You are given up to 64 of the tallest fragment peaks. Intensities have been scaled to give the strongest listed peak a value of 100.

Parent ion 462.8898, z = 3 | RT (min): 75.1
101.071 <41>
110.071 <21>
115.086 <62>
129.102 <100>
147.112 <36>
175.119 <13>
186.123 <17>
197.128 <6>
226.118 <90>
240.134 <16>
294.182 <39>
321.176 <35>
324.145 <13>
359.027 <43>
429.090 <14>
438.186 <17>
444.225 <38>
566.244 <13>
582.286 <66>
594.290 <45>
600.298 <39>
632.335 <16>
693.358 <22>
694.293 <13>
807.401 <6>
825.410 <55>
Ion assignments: {"147.112": "y1+", "321.176": "y3+", "594.290": "y5+", "693.358": "y6+", "324.145": "b2+", "438.186": "b3+", "566.244": "b5+", "129.102": "y1-H2O+", "101.071": "immonium Q", "110.071": "immonium H"}
Proposed sequence: HWNAGQVC(cam)ISSK
Assignment confidence: 99%
PTMs: carbamidomethylation on C8
Mass error: -2.5 ppm
Matched intensity: 39%
Cleavages seen: 7 of 11
Neutral mass: 1385.648 Da

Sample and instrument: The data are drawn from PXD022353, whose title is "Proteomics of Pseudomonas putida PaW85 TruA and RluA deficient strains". Sample organism: Pseudomonas putida KT2440. The digest was prepared with trypsin. The instrument used was LTQ Orbitrap XL.